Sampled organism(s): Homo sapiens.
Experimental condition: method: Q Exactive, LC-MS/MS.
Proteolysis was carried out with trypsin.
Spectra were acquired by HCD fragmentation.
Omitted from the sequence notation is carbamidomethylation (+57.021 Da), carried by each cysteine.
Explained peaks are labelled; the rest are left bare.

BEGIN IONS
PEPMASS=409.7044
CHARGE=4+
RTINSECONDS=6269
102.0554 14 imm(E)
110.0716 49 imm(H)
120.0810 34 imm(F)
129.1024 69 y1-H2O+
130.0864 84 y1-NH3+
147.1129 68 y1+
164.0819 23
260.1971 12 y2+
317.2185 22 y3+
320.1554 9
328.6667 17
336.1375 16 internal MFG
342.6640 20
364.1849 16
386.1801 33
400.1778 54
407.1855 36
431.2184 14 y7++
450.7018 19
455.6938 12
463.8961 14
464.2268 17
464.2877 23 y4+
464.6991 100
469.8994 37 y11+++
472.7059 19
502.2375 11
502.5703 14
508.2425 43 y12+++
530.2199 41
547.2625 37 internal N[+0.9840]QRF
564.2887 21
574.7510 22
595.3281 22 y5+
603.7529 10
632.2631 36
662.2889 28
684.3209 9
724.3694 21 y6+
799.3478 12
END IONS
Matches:
#1 IN[+0.9840]QRFDHEMFGLK: moderate
#2 INQ[+0.9840]RFDHEMFGLK: very low
Protein: Flavin-containing monooxygenase 5 (FMO5, P49326)
Measured neutral mass: 1634.788 Da